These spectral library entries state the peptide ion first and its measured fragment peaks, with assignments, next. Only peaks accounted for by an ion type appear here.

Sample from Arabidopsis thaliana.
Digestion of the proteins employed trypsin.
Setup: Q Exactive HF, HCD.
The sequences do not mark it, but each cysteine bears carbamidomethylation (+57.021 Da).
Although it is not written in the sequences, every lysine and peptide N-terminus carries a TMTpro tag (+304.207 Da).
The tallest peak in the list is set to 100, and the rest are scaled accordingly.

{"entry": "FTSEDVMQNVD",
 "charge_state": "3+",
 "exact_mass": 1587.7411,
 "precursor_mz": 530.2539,
 "mz_values": [102.055, 104.053, 120.081, 305.214, 452.281, 535.318, 553.330, 622.351, 640.362, 769.410, 884.430, 983.514],
 "intensity_values": [40, 58, 100, 32, 62, 22, 43, 39, 18, 16, 83, 36],
 "annotation": ["immonium E", "immonium M", "immonium F", "tag ion", "b1", "b2-H2O", "b2", "b3-H2O", "b3", "b4", "b5", "b6"]}
Certainty: near certain

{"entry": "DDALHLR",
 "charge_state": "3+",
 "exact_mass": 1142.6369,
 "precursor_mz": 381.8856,
 "mz_values": [110.072, 158.093, 175.119, 213.135, 271.177, 288.203, 305.214, 420.240, 425.262, 535.269, 538.346, 606.305, 609.384],
 "intensity_values": [88, 9, 100, 39, 18, 60, 62, 27, 62, 95, 22, 24, 12],
 "annotation": ["immonium H", "y1-NH3", "y1", "y3++", "y2-NH3", "y2", "tag ion", "b1", "y3", "b2", "y4", "b3", "y5"]}
Certainty: near certain

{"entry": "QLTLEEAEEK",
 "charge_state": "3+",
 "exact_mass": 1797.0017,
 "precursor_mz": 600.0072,
 "mz_values": [102.055, 173.092, 183.076, 187.144, 197.128, 201.087, 215.139, 231.098, 241.082, 243.134, 259.092, 281.679, 305.214, 372.176, 405.278, 433.273, 451.319, 518.362, 546.357, 562.351, 580.362, 629.393, 647.404, 691.394, 709.405, 732.492, 742.478, 760.488, 780.442, 889.530, 1018.574],
 "intensity_values": [45, 10, 5, 5, 4, 12, 9, 6, 16, 19, 20, 5, 23, 8, 5, 38, 100, 4, 37, 10, 41, 40, 62, 9, 21, 5, 7, 30, 12, 23, 7],
 "annotation": ["immonium E", "internal EA-CO", "internal EA-H2O", "internal LT-CO", "internal LT-H2O", "internal EA", "internal LT", "internal EE-CO", "internal EE-H2O", "internal LE", "internal EE", "y2-H2O++", "tag ion", "internal LEE", "a1", "b1", "y1", "a2", "b2", "y2-H2O", "y2", "b3-H2O", "b3", "y3-H2O", "y3", "a4", "b4-H2O", "b4", "y4", "b5", "b6"]}
Certainty: near certain

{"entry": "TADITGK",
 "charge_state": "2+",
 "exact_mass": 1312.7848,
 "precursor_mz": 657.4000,
 "mz_values": [305.214, 353.224, 378.267, 406.262, 449.305, 451.320, 459.289, 477.300, 508.342, 592.326, 609.389, 648.393, 677.417, 705.410, 722.473, 788.446, 806.458, 837.501, 863.477, 908.536],
 "intensity_values": [35, 3, 7, 32, 3, 29, 3, 13, 50, 100, 43, 3, 8, 31, 31, 4, 20, 12, 9, 12],
 "annotation": ["tag ion", "y4-NH3++", "a1", "b1", "a2", "y1", "b2-H2O", "b2", "y2", "b3", "y3", "precursor-H2O++", "a4", "b4", "y4", "b5-H2O", "b5", "y5", "b6", "y6"]}
Certainty: near certain